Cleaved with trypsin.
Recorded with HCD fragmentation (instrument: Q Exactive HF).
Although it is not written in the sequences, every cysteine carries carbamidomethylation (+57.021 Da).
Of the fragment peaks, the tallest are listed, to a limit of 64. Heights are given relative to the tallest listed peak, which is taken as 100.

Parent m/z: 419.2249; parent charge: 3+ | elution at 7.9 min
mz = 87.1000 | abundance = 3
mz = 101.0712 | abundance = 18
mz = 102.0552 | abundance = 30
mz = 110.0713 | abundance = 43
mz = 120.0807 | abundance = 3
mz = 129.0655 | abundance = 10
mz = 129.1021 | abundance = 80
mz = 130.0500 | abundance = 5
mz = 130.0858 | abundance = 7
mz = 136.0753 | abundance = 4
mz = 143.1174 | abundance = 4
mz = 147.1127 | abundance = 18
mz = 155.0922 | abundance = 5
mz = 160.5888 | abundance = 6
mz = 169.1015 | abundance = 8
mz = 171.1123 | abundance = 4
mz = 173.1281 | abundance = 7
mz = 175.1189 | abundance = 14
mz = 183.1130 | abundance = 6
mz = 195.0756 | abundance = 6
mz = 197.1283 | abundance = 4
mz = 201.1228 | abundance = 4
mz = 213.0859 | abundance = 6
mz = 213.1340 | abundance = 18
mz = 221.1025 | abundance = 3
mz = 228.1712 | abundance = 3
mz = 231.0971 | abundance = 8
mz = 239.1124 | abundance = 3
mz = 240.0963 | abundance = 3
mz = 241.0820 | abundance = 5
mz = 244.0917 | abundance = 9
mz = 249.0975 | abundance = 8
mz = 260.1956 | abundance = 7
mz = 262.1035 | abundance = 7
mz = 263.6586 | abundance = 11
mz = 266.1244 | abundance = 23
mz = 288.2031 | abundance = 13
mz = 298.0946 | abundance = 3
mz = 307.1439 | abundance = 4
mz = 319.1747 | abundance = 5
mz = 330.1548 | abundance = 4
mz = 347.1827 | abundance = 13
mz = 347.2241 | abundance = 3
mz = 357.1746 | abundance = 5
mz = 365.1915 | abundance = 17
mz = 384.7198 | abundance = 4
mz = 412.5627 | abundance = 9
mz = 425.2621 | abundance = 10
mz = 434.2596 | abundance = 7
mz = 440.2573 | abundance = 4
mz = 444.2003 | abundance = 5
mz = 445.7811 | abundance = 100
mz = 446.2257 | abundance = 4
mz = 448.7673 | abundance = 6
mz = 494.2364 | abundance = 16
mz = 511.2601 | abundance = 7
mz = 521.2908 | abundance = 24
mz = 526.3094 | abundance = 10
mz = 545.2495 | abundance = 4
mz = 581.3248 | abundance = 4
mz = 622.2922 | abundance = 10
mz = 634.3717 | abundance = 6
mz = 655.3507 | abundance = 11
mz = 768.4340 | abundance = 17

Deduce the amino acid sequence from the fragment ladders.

The 3+ precursor ion, m/z 419.2249, has neutral mass 1254.653 Da.

For the y series, read from the C-terminus and start from water plus a proton (19.018):
y1 147.1127: +128.0949 = K
y2 260.1956: +113.0829 = L/I
y3 347.2241: +87.0285 = S
y4 434.2596: +87.0355 = S
y5 521.2908: +87.0312 = S
y6 634.3717: +113.0809 = L/I
Last y ion to whole peptide (MH+): 621.29 = a gap of unknown composition

The b ladder begins at 1.007 (a proton) and is read from the N-terminus:
b2 266.1244: +265.1171 = maybe H + Q; order not shown
b3 365.1915: +99.0671 = V
b4 494.2364: +129.0449 = E
b5 622.2922: +128.0558 = Q

From these steps alone: [265.1171 Da]VEQLSSSLK. Mass does not tell L from I, so L stands for either.

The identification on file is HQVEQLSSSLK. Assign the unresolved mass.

- HQ: calculated 265.117, observed 265.1171
The peptide's calculated mass is 1254.657 Da.

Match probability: 99%
Fragment ions: Q immonium 101.07 | E immonium 102.06 | H immonium 110.07 | y1-H2O 129.10 | y1-NH3 130.09 | y1 147.11 | internal SSS-H2O 244.09 | b2-NH3 249.10 | y2 260.20 | internal SSS 262.10 | b2 266.12 | b3-H2O 347.18 | y3 347.22 | internal QVE 357.17 | b3 365.19 | y4 434.26 | b4 494.24 | y5 521.29 | b5 622.29 | y6 634.37
Probable co-eluting peptide: EEVKLETHIR (3+, m/z 418.57): y1 175.12 | y2 288.20 | y3 425.26 | y4 526.31 | y5 655.35 | y6 768.43